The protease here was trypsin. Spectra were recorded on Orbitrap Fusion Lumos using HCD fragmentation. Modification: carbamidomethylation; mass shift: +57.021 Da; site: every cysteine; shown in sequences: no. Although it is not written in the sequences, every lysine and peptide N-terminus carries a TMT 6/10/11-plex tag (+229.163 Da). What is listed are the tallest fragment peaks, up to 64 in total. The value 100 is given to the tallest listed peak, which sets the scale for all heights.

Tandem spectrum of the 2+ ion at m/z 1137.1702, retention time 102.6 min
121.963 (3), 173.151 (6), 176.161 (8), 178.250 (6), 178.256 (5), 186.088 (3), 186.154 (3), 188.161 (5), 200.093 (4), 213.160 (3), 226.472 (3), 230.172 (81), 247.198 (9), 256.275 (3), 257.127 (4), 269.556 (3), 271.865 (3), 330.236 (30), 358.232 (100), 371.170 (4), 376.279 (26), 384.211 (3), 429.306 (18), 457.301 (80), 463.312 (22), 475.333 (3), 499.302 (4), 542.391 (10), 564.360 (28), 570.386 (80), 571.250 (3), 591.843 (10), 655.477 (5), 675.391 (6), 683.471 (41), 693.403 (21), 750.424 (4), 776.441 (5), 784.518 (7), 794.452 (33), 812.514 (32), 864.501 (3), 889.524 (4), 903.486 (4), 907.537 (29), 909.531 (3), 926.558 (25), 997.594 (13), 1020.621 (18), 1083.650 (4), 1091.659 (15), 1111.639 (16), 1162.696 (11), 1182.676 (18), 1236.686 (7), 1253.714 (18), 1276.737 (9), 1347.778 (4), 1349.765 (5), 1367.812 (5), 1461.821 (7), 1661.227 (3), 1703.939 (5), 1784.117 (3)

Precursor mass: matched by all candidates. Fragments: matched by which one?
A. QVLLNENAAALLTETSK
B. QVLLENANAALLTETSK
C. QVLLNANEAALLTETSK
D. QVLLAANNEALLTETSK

Answer B: QVLLENANAALLTETSK. Totals of matched b and y ions: 19 for A, 23 for B, 17 for C and 15 for D.

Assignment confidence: 0.99
Peak annotations:
376.279 y1
463.312 y2
564.360 y3
693.403 y4
794.452 y5
907.537 y6
1020.621 y7
1091.659 y8
1162.696 y9
1276.737 y10
1347.778 y11
1461.821 y12
1703.939 y14
358.232 b1
457.301 b2
570.386 b3
683.471 b4
812.514 b5
926.558 b6
997.594 b7
1111.639 b8
1182.676 b9
1253.714 b10
675.391 y4-H2O
776.441 y5-H2O
889.524 y6-H2O
909.531 b6-NH3
1236.686 b10-NH3
1349.765 b11-NH3
330.236 a1
429.306 a2
542.391 a3
655.477 a4
784.518 a5
1083.650 a8
186.088 internal-NA
213.160 internal-VL
257.127 internal-ANA
371.170 internal-NANA
230.172 cleaved tag